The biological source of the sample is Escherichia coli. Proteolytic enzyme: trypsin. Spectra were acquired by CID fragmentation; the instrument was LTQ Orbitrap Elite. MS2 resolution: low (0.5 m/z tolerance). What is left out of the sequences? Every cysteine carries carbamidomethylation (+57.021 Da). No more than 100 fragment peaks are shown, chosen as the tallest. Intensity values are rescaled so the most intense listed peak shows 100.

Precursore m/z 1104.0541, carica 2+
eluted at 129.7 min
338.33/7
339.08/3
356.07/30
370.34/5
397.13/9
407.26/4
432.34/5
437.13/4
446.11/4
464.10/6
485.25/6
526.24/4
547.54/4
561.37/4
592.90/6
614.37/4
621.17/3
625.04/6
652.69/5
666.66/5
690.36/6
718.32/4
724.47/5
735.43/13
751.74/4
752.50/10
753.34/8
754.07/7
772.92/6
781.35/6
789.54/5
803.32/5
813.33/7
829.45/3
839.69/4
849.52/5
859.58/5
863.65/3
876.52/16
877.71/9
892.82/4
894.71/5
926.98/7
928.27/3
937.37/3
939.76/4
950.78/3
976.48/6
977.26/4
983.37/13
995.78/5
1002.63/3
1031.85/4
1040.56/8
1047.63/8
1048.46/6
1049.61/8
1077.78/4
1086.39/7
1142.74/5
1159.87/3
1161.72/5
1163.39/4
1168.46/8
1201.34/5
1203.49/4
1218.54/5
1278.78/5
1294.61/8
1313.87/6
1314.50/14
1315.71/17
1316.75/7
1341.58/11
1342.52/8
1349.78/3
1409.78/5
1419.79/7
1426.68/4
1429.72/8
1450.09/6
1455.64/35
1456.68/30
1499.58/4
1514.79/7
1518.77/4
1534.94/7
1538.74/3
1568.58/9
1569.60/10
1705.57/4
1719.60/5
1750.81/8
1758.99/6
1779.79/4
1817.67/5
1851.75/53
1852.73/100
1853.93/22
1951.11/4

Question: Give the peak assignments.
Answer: [(432.34, "y4"), (561.37, "y5 +E"), (690.36, "y6 +E"), (789.54, "y7 +V"), (876.52, "y8 +S"), (1341.58, "y12"), (1455.64, "y13 +N"), (1568.58, "y14 +I"), (1851.75, "y16 +PW"), (983.37, "y17(2+) +I"), (356.07, "b3 +NQI"), (752.50, "b6 +PWI"), (1168.46, "b10"), (339.08, "b3-NH3"), (621.17, "b5-H2O"), (735.43, "b6-NH3"), (1314.50, "b11-NH3"), (1499.58, "b13-H2O"), (724.47, "a6"), (877.71, "y8+i"), (1342.52, "y12+i"), (1456.68, "y13+i"), (1569.60, "y14+i")]

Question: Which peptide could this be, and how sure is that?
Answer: NQIPWINSTNYSVEEIATK, probability 99%

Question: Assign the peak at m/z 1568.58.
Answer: The peak at m/z 1568.58 comes from y14, that is, the last 14 residues (INSTNYSVEEIATK), charge 1+.